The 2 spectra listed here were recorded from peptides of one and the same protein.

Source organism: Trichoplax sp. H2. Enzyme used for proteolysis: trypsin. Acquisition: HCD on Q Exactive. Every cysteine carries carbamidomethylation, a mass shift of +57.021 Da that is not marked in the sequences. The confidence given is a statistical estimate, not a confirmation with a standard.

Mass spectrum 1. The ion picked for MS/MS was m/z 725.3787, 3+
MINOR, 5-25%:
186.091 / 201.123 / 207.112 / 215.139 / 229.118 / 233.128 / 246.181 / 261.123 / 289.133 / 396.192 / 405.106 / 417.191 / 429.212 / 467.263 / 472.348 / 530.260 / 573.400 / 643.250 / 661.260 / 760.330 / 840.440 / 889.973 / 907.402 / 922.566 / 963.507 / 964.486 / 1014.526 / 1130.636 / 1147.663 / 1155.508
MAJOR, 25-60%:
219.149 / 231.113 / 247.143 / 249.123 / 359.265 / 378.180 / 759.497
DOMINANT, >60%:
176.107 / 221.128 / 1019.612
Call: FTFVEDCKQPYSVTILVK - confident
Ions assigned:
246.181 y(2)
359.265 y(3)
472.348 y(4)
573.400 y(5)
759.497 y(7)
922.566 y(8)
1019.612 y(9)
1147.663 y(10)
840.440 y(14)++
889.973 y(15)++
963.507 y(16)++
249.123 b(2)
396.192 b(3)
1155.508 b(9)
1014.526 b(17)++
1130.636 y(10)-NH3
231.113 b(2)-H2O
378.180 b(3)-H2O
221.128 a(2)
201.123 internal-VT
215.139 internal-TI
219.149 internal-FV-CO
229.118 internal-VE
233.128 internal-PY-CO
247.143 internal-FV
261.123 internal-PY
289.133 internal-CK
405.106 internal-EDC
417.191 internal-CKQ

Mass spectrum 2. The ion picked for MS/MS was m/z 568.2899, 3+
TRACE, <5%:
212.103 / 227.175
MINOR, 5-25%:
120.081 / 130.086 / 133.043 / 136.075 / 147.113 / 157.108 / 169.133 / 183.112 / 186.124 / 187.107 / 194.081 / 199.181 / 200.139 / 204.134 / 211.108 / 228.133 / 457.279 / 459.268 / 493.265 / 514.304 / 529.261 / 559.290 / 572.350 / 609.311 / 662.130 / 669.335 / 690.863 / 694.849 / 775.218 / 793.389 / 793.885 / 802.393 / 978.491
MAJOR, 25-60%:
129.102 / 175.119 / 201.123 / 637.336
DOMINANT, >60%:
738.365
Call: VQSDMDRDALINVAR - confident
Ions assigned:
175.119 y(1)
459.268 y(4)
572.350 y(5)
514.304 y(9)++
637.336 y(11)++
694.849 y(12)++
738.365 y(13)++
802.393 y(14)++
228.133 b(2)
157.108 y(1)-H2O
793.389 y(14)-H2O++
793.885 y(14)-NH3++
211.108 b(2)-NH3
200.139 a(2)
199.181 internal-LI-CO
227.175 internal-LI

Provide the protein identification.
T-complex protein 1 subunit zeta (TRIADDRAFT_38421, B3SAN6, Trichoplax adhaerens).

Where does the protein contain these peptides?
VQSDMDRDALINVAR (139-153), FTFVEDCKQPYSVTILVK (360-377).

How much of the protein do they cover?
Covered residues: 33/531 (6%).